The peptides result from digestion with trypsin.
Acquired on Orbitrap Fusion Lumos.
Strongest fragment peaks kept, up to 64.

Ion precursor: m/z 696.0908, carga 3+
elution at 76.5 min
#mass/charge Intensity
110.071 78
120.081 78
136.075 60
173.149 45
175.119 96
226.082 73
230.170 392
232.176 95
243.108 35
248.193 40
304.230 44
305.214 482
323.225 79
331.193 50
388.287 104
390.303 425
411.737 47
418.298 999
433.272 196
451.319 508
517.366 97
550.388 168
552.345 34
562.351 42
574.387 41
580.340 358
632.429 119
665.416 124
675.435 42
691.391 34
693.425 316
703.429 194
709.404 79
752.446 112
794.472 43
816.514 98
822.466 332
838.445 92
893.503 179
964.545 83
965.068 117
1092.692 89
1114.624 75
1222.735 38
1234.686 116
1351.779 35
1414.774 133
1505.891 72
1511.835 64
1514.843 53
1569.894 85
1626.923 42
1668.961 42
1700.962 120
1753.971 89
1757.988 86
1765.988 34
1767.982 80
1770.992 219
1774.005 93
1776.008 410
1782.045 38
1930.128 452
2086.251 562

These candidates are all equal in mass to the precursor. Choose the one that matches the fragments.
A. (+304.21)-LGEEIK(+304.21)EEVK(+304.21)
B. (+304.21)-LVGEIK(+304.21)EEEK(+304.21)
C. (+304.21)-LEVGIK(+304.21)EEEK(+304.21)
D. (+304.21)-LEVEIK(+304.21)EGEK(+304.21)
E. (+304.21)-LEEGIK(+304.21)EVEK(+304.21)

(+304.21)-LVGEIK(+304.21)EEEK(+304.21), listed as B.

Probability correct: 99%
Peak identities: [(305.214, "intact tag"), (390.303, "a1+"), (418.298, "b1+"), (451.319, "y1+"), (517.366, "b2+"), (562.351, "y2-H2O+"), (574.387, "b3+"), (675.435, "a4+"), (691.391, "y3-H2O+"), (703.429, "b4+"), (709.404, "y3+"), (816.514, "b5+"), (838.445, "y4+"), (1569.894, "y8+"), (1668.961, "y9+"), (2086.251, "prec+")]